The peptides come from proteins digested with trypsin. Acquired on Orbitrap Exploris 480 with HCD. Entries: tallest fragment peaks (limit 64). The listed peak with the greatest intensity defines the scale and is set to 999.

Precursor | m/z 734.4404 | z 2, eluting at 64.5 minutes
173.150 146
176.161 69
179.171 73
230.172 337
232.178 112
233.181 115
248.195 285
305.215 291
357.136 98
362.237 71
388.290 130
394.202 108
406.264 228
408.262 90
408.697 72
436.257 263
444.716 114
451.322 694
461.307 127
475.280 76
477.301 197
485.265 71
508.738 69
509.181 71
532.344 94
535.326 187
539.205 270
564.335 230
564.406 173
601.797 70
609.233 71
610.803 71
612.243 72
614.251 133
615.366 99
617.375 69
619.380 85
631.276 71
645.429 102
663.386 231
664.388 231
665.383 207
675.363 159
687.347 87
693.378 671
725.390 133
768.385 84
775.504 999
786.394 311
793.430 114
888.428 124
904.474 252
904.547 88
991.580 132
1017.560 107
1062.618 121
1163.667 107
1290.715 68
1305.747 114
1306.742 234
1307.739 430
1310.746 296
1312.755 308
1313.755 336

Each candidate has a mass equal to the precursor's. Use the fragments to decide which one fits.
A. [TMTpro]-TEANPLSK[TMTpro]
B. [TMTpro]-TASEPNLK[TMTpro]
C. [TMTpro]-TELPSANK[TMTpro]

Choice B, [TMTpro]-TASEPNLK[TMTpro].

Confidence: high, 99%
Peak annotations:
- tag ion, 305.215
- b1, 406.264
- y1, 451.322
- b2, 477.301
- b3, 564.335
- y2, 564.406
- a4, 665.383
- b4-18, 675.363
- b4, 693.378
- y4, 775.504
- b6, 904.474
- y5, 904.547
- y6, 991.580
- b7, 1017.560
- y7, 1062.618